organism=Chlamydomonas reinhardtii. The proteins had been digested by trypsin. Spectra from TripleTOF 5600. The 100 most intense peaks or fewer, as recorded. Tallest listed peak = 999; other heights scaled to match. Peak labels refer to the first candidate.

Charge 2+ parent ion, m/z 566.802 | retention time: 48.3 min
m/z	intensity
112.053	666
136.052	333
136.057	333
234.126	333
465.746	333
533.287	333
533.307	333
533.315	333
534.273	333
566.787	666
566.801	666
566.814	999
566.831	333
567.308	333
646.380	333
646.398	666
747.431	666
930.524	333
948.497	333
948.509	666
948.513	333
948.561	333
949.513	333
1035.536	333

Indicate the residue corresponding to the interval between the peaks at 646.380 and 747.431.
Here the gap is 101.051, a match for threonine (T) with its residue mass of 101.048.

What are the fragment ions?
y9-H2O 2+ = 465.746; y5 = 533.307; precursor 2+ = 566.801; precursor 2+ isotope = 567.308; y6 = 646.380; y7 = 747.431; y9 = 948.513; y9 isotope = 949.513; y10 = 1035.536

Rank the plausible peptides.
- PSSNTLLSASR (99%)

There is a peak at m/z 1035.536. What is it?
The m/z 1035.536 peak is y10, meaning the last 10 residues (SSNTLLSASR), charge 1+.